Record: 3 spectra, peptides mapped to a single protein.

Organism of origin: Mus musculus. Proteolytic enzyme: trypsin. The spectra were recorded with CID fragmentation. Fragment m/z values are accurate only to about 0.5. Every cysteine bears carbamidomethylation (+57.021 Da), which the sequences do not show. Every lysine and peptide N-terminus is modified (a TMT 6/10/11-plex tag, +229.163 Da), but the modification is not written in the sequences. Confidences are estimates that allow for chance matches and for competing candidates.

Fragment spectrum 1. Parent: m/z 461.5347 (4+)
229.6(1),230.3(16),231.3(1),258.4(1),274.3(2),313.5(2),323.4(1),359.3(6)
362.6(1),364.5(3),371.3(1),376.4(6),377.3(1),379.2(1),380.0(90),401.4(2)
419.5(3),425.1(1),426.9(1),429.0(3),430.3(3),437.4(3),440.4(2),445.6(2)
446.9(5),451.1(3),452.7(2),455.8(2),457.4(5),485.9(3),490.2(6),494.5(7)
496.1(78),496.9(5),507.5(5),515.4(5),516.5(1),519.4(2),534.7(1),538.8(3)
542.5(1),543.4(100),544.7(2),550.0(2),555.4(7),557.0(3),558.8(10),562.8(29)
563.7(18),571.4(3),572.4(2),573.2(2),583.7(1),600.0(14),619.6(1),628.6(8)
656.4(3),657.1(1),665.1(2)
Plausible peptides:
1. EVLRENDLLRK (high)
Matched peaks: {"y1": 376.4, "y1+i": 377.3, "y4^2": 380.0, "a2": 430.3, "y5^2": 437.4, "y6^2": 494.5, "y10^3": 496.1, "a3 or b7^2": 543.4, "y7^2": 558.8, "b3": 571.4, "b8^2": 600.0, "y3-NH3 or y8-NH3^2": 628.6}

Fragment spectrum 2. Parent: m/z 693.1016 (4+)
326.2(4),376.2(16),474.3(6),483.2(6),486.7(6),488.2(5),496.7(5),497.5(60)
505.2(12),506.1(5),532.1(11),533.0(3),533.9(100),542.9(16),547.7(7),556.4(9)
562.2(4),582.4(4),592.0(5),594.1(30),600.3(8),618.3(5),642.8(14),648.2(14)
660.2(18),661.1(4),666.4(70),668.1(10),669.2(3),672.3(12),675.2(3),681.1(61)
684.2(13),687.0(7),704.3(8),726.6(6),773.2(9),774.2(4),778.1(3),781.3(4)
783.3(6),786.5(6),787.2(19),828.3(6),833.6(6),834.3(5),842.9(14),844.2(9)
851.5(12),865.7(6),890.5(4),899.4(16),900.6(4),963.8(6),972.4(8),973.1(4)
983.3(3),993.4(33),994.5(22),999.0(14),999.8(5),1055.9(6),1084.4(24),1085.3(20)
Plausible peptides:
1. VVQEENQHMQMTIQALQDELR (high)
Matched peaks: {"y4": 532.1, "y4+i": 533.0, "b3": 556.4, "y10^2": 594.1, "y5": 660.2, "y5+i": 661.1, "b4-NH3": 668.1, "b4-NH3+i": 669.2, "y6": 773.2, "y6+i": 774.2, "b12^2": 842.9, "b13^2": 899.4, "y8": 972.4, "b15^2": 999.0}

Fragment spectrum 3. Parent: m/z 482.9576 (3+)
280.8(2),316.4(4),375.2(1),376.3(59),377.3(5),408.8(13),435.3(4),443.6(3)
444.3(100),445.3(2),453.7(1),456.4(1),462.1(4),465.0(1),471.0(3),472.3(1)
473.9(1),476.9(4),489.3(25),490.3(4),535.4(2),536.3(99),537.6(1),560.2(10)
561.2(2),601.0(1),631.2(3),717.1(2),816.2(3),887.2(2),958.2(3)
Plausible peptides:
1. TQEEVAALK (high)
Matched peaks: {"y3^2": 280.8, "y4^2": 316.4, "y1": 376.3, "y1+i": 377.3, "b5^2": 408.8, "b6-H2O^2": 435.3, "b6^2": 444.3, "precursor-H2O^3": 476.9, "y2": 489.3, "y2+i": 490.3, "b8^2": 536.3, "y3": 560.2, "y3+i": 561.2, "y4": 631.2, "b4": 717.1, "b5": 816.2, "b6": 887.2, "b7": 958.2}

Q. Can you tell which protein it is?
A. ELKS/Rab6-interacting/CAST family member 1 (Erc1, Q99MI1).

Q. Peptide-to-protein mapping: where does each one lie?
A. EVLRENDLLRK (160-170), VVQEENQHMQMTIQALQDELR (217-237), TQEEVAALK (958-966).

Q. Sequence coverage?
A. Together they cover 41 out of 1120 residues (4%).